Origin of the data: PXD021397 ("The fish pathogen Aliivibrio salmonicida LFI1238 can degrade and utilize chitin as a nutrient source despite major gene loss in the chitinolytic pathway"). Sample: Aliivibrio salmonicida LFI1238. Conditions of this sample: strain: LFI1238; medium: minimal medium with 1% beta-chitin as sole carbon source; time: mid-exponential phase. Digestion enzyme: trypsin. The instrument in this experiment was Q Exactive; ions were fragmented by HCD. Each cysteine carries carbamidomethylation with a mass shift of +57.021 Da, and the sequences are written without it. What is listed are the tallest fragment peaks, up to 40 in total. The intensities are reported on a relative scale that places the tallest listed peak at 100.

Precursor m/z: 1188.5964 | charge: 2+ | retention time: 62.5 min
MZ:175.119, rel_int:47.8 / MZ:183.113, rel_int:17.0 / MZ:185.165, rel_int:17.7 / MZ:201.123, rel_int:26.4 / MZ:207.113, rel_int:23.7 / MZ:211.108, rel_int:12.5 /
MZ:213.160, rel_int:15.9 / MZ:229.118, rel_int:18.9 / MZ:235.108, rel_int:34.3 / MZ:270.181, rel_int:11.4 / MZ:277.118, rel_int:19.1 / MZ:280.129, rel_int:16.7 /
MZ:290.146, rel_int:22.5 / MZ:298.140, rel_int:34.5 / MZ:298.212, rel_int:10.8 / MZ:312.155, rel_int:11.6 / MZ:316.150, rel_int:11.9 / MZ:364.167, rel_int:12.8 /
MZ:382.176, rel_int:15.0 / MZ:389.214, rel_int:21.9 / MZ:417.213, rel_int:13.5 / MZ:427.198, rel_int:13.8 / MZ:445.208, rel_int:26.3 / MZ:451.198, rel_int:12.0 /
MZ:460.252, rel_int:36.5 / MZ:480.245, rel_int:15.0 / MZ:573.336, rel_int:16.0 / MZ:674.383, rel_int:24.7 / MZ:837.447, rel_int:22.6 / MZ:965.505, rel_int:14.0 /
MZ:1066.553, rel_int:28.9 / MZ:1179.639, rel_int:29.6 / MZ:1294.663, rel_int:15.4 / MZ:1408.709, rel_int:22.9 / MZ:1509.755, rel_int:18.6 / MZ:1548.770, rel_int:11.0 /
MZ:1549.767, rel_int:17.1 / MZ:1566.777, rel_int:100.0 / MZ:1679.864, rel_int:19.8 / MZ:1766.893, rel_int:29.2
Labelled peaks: 175.119 y1, 290.146 y2, 389.214 y3, 460.252 y4, 573.336 y5, 674.383 y6, 837.447 y7, 965.505 y8, 1066.553 y9, 1179.639 y10, 1294.663 y11, 1408.709 y12, 1509.755 y13, 1566.777 y14, 1679.864 y15, 1766.893 y16, 229.118 b2, 316.150 b3, 1548.770 y14-H2O, 211.108 b2-H2O, 298.140 b3-H2O, 445.208 b4-H2O, 201.123 a2, 207.113 SF-CO internal, 235.108 SF internal, 364.167 SFF-H2O internal, 382.176 SFF internal, 1549.767 y14-H2O iso1
First choice: EVSFFSIGTNDLTQYTLAVDR (confidence 90%)
Mods: none
Taxon: Aliivibrio salmonicida
Observed mass: 2375.178 Da